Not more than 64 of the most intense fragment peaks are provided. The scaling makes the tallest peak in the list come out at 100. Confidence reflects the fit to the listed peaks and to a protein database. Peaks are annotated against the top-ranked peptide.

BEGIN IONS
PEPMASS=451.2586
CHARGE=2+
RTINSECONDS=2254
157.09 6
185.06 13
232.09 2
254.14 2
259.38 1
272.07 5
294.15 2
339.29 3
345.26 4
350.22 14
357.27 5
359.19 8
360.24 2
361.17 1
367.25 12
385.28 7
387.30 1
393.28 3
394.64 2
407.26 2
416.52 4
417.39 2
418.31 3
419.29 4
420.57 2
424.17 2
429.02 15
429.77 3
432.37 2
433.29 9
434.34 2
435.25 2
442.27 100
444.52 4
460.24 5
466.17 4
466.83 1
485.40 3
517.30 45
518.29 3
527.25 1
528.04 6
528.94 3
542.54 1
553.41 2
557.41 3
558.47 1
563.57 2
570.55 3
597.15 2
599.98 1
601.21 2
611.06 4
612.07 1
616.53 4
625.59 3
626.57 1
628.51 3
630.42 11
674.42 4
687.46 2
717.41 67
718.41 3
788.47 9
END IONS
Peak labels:
| m/z | ion |
|---|---|
| 717.41 | y7 |
| 517.30 | y5 |
| 350.22 | y7-H2O++ |
| 185.06 | b2 |
| 367.25 | b4-H2O |
| 630.42 | y6 |
| 788.47 | y8 |
| 359.19 | y7++ |
| 385.28 | b4 |
| 357.27 | a4 |
| 460.24 | y4 |
| 345.26 | y3 |
| 718.41 | y7 isotope |
| 557.41 | b6 |
| 518.29 | y5 isotope |
| 254.14 | b3-H2O |
| 558.47 | b6 isotope |
First choice: IASLGDLGR
Confidence: 99%
Next best: none
Mods: none
Calculated monoisotopic mass: 900.5029 Da
Precursor error: -0.3 ppm
Share of listed intensity explained: 47%
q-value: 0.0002
Neutral mass: 900.503 Da
Order taken from the database: L7-R9

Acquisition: Metaproteomics of a methanogenic limonene-degrading enrichment culture containing Methanosaeta and the Omnitrophica (OP3) epibiont Candidatus Velamenicoccus archaeovorus, to study its predatory metabolism. Two replicate cultures were split by differential centrifugation into three cell fractions (10kS cells, 100S aggregates, 100S cells), each separated by SDS-PAGE into 10 gel slices. Experimental condition: run type: fraction series; organism: Methanosaeta and Candidatus Velamenicoccus archaeovorus (enrichment culture); material: cells; medium: methanogenic medium with limonene as carbon source; extract: 10 000 S pellet (10kS cells); fraction: gel slice 01. The digesting enzyme was trypsin. Instrument and fragmentation method: LTQ Orbitrap Velos, CID. Fragments were measured at unit resolution, so match them within 0.5 m/z.